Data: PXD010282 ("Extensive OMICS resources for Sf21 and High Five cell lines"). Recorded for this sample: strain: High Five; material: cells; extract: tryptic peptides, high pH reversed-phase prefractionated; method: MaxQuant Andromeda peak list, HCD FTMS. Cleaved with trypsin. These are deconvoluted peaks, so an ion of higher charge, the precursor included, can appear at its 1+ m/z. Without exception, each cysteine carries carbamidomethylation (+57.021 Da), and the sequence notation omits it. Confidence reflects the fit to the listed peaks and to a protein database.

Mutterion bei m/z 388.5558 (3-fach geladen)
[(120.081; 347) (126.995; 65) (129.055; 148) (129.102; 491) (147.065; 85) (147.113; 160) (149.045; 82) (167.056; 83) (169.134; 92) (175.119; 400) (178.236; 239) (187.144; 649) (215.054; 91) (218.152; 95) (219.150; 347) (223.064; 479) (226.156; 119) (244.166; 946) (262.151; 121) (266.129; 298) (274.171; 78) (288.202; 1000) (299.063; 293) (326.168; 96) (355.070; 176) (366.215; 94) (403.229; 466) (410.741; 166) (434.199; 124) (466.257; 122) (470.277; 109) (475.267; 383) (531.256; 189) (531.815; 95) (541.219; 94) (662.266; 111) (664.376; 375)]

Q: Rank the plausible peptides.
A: TLERPPPTPR
ID confidence: 99%

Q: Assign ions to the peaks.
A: y1 (175.119) | a2 (187.144) | b3-H2O (326.168) | y7^2 (410.741) | y8-H2O^2 (466.257) | y4 (470.277) | y8^2 (475.267) | y9^2 (531.815) | y6 (664.376)

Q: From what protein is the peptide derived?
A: SFRICE_002780 (SFRICE_002780, A0A2H1WBD6, Spodoptera frugiperda), residues 600 to 609 (shared; other genes: 2).